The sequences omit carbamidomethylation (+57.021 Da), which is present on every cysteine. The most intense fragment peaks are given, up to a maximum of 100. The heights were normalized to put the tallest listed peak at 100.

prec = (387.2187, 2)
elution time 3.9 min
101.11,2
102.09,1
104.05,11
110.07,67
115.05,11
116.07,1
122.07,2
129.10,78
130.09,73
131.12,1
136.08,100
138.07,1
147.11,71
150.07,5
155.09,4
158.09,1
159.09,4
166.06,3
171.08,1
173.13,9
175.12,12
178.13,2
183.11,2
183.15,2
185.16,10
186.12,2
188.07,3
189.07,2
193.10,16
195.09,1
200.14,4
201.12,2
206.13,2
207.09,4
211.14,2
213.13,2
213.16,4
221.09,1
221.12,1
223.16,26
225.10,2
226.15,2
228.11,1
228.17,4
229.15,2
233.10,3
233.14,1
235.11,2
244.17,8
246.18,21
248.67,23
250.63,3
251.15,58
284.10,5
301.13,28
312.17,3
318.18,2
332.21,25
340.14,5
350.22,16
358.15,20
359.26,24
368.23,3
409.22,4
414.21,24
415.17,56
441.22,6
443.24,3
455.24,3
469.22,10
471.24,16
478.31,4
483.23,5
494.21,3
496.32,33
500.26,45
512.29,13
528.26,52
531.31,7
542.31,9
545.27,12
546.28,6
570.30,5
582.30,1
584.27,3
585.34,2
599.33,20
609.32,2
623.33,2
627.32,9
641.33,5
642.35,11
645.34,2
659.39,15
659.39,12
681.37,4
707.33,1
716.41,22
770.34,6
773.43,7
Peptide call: GGYHLVK (99%)
Mods: none | Precursor mass error: -0.4 ppm | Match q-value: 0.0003 | Precursor neutral mass: 772.423 Da
Peak assignments: K immonium 101.11, H immonium 110.07, b2 115.05, y1-H2O 129.10, y1-NH3 130.09, Y immonium 136.08, y1 147.11, LV-CO internal 185.16, GY-CO internal 193.10, LV internal 213.16, GY internal 221.09, HL-CO internal 223.16, y2-H2O 228.17, y2-NH3 229.15, y2 246.18, y4^2 248.67, HL internal 251.15, YH internal 301.13, HLV internal 350.22, GYH internal 358.15, y3 359.26, YHL internal 414.21, b4 415.17, GYHL internal 471.24, y4-H2O 478.31, y4 496.32, a5 500.26, b5 528.26, a6 599.33, b6-H2O 609.32, b6 627.32, y5 659.39, y6 716.41, p 773.43

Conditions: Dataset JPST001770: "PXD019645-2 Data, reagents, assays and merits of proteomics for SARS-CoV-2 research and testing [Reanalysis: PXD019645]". Digestion protease: trypsin. Instrument | Orbitrap Fusion Lumos.